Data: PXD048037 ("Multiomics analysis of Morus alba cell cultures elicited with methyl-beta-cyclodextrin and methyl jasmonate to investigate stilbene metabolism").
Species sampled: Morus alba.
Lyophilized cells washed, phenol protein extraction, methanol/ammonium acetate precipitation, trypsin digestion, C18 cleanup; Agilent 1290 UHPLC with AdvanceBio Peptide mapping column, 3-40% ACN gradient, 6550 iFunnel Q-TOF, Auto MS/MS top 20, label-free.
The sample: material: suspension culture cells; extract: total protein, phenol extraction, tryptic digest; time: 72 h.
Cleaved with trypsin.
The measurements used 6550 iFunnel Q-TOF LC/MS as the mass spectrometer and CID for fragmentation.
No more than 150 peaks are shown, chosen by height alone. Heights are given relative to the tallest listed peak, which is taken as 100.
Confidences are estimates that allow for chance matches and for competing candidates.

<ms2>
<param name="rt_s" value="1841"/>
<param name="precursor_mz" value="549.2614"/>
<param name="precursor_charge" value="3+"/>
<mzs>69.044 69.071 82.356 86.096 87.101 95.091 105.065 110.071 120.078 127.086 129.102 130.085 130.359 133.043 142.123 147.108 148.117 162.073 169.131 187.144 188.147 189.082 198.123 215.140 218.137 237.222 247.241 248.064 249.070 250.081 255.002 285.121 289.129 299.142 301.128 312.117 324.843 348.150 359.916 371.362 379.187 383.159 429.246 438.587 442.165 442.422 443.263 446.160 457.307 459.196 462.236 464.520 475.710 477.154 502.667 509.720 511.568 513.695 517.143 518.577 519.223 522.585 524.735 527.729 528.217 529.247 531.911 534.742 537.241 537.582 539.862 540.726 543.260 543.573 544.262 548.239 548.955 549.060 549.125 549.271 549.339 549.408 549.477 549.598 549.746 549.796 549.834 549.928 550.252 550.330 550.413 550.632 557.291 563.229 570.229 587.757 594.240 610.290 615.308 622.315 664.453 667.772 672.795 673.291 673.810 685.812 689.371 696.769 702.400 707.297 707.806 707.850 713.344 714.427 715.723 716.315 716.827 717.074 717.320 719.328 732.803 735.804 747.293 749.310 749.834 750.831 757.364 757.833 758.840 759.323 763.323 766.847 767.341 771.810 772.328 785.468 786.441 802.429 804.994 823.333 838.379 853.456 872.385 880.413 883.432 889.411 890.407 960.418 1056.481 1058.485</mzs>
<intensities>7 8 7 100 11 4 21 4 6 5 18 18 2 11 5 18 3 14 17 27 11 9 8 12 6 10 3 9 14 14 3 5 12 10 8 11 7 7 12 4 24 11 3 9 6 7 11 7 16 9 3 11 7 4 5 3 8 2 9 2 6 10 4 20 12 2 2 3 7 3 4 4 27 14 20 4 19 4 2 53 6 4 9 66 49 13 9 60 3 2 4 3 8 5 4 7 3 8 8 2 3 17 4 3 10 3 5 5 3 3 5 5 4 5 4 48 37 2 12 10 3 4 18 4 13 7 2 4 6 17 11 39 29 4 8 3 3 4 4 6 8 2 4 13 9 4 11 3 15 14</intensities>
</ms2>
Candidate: LTSC[Carbamidomethyl]KPSDFHYYK
Conf.: firm, 99%
Alternatives: none
Share of listed intensity explained: 25%; Cleavages seen: 7 of 12; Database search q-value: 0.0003; Observed mass: 1644.762 Da; Residues whose order the peaks leave open: C4-K5, P6-S7, H10-K13
Fragment ions: 86.10 (L/I immonium), 110.07 (H immonium), 120.08 (F immonium), 129.10 (y1-H2O), 130.09 (y1-NH3), 133.04 (C(cam) immonium), 187.14 (a2), 215.14 (b2), 379.19 (y5++), 543.26 (prec-H2O+++), 543.57 (prec-NH3+++), 610.29 (y4), 672.80 (y10++), 673.29 (y10++ iso1), 707.81 (y11-NH3++), 716.32 (y11++), 757.36 (y5), 757.83 (y12-H2O++), 766.85 (y12++), 872.39 (y6), 889.41 (b8), 1056.48 (y8)